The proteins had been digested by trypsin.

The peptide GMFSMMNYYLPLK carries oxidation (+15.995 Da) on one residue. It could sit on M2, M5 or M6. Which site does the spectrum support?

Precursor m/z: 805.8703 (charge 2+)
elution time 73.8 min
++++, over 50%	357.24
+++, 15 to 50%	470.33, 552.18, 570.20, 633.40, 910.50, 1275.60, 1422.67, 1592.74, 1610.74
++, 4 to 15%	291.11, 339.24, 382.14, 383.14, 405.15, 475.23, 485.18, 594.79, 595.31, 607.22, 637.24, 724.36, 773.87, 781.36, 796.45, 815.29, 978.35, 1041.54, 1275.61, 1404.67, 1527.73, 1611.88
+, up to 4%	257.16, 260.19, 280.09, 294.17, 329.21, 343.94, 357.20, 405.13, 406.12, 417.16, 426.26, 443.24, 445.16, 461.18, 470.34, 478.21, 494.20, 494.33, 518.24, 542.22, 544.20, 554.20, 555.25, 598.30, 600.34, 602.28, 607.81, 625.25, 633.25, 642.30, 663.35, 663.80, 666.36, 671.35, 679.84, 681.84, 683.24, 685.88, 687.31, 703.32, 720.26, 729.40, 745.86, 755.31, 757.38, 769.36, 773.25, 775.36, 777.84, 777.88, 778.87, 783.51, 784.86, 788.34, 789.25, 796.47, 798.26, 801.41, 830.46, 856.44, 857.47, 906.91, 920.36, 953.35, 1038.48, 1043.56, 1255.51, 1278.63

The peptide is GMFSM[Oxidation]MNYYLPLK, with the modification on M5. A modification at M5 accounts for b5 at 570.20 and y8 at 1041.54, whereas one at M6 does not. The signal assigned to y9 2+ at 594.79, y10 at 1275.61 and y11 at 1422.67 is compatible with M5 and not with M2.

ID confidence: 98%
Peak annotations: 260.19 [y2] | 339.24 [y3-H2O] | 357.24 [y3] | 382.14 [int. FSM[Oxidation]] | 405.15 [b4-H2O] | 470.33 [y4] | 552.18 [b5-H2O] | 570.20 [b5] | 594.79 [y9 2+] | 633.40 [y5] | 683.24 [b6-H2O] | 703.32 [y11-NH3 2+] | 773.87 [prec-CH4SO 2+] | 796.47 [y6] | 798.26 [b7-NH3] | 815.29 [b7] | 910.50 [y7] | 978.35 [b8] | 1041.54 [y8] | 1275.61 [y10] | 1404.67 [y11-H2O] | 1422.67 [y11] | 1610.74 [prec]